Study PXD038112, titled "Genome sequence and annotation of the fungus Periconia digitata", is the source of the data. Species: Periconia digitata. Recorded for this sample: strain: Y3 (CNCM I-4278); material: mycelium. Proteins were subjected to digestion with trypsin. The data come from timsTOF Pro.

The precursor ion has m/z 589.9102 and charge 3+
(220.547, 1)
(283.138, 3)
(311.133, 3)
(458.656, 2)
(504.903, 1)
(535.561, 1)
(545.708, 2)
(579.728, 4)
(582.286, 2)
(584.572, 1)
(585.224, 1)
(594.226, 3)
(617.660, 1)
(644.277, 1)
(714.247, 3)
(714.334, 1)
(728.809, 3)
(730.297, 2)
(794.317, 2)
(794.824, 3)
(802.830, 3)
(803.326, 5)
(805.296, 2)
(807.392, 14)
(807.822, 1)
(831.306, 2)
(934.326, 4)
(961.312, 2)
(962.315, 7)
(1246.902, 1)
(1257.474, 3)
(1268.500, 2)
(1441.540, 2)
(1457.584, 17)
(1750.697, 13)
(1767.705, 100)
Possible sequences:
* YFSNVPAEPQNYSAK plus an iron(III) ion in place of three protons (+52.911 Da), site not determined, 40%
* another sequence or form, 60%
Precursor neutral mass: 1766.709 Da
Annotation:
(220.547, 1) ?
(283.138, 3) y5-NH3++
(311.133, 3) b2
(458.656, 2) ?
(504.903, 1) ?
(535.561, 1) ?
(545.708, 2) ?
(579.728, 4) ?
(582.286, 2) y5
(584.572, 1) ?
(585.224, 1) ?
(594.226, 3) ?
(617.660, 1) ?
(644.277, 1) ?
(714.247, 3) ?
(714.334, 1) ?
(728.809, 3) ?
(730.297, 2) ?
(794.317, 2) y14-NH3++
(794.824, 3) y14-NH3++ isotope
(802.830, 3) y14++
(803.326, 5) y14++ isotope
(805.296, 2) ?
(807.392, 14) y7
(807.822, 1) ?
(831.306, 2) ?
(934.326, 4) ?
(961.312, 2) b8
(962.315, 7) ?
(1246.902, 1) ?
(1257.474, 3) ?
(1268.500, 2) ?
(1441.540, 2) ?
(1457.584, 17) y13
(1750.697, 13) ?
(1767.705, 100) prec